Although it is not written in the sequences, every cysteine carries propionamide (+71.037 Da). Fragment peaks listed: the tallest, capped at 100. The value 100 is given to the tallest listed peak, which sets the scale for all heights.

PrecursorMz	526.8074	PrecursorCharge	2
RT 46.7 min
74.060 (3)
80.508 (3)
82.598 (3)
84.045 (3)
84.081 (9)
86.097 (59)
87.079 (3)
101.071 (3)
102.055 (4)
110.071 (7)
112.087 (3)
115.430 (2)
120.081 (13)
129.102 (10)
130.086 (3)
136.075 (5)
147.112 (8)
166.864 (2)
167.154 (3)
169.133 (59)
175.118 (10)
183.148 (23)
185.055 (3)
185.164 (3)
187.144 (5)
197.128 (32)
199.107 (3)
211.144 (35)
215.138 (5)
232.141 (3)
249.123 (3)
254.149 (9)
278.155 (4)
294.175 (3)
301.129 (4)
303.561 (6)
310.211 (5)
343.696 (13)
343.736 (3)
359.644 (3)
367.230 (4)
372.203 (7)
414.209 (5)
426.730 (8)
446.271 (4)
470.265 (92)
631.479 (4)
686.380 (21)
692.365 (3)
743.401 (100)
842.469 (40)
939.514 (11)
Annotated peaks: y1 = 175.118; y2 = 232.141; y4 = 446.271; y6 = 686.380; y6(2+) = 343.696; y7 = 743.401; y7(2+) = 372.203; y8 = 842.469; y9 = 939.514; y9(2+) = 470.265; b2 = 211.144; b3 = 310.211; b4 = 367.230; a2 = 183.148; internal PV-CO = 169.133; internal TL-CO = 187.144; internal PV = 197.128; internal TL = 215.138; internal PVG = 254.149; imm. T = 74.060; imm. L/I = 86.097; imm. R-NH3 = 112.087
Plausible peptides:
- IPVGPE[Methyl]TLGR | 90%
PTMs: methylation on E6; Formula: C47H81N13O14; Calculated monoisotopic mass: 1051.6026 Da; Intensity explained: 80%; Cleavages seen: 7 of 9; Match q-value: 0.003; Measured neutral mass: 1051.600 Da; Order taken from the database: P5-E6, T7-L8

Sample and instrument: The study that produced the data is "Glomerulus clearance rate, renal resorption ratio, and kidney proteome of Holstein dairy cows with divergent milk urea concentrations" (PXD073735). Sample from Bos taurus. Recorded for this sample: strain: German Holstein; material: kidney cortex and medulla; medium: total mixed ration, 15% crude protein. Digestion of the proteins employed trypsin. Data acquired on Q Exactive HF.